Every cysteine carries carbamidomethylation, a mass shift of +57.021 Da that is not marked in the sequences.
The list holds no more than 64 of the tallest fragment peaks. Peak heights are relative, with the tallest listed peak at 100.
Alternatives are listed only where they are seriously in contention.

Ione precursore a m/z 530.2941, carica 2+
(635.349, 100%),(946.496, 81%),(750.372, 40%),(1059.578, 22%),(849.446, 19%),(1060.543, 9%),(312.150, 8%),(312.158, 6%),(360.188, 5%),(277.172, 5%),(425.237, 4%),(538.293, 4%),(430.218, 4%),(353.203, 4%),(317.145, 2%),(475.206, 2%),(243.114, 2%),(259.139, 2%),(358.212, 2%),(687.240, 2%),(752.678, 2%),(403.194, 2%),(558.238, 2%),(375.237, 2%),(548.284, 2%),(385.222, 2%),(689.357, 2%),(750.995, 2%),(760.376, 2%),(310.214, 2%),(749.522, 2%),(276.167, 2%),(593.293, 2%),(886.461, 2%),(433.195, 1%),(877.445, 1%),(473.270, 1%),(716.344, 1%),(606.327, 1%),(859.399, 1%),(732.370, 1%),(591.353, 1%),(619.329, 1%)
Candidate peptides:
1) IPVDPYVTR, probability 99%
Elemental formula: C49H78N12O14 | Monoisotopic mass: 1058.5760 Da | Precursor error: -2.3 ppm | Share of listed intensity explained: 79% | Cleavages seen: 7 of 8 | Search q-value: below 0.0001 | Protein: Small ribosomal subunit protein mS29 (RSM23, Q01163) | Precursor neutral mass: 1058.574 Da | Residues whose order the peaks leave open: T8-R9
Assigned peaks: y2 276.167, y3 375.237, y4 538.293, y5 635.349, y6 750.372, y7 849.446, y8 946.496, b3 310.214, b4 425.237, y2-17 259.139, y3-17 358.212, y6-18 732.370, p 1059.578, PYV internal 360.188

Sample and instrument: Species: Saccharomyces cerevisiae. Sample details: strain: BY4741; material: isolated vacuoles; genotype: vps35 deletion; time: stationary phase. Digested with trypsin. The mass spectrometer used for acquisition was timsTOF Pro.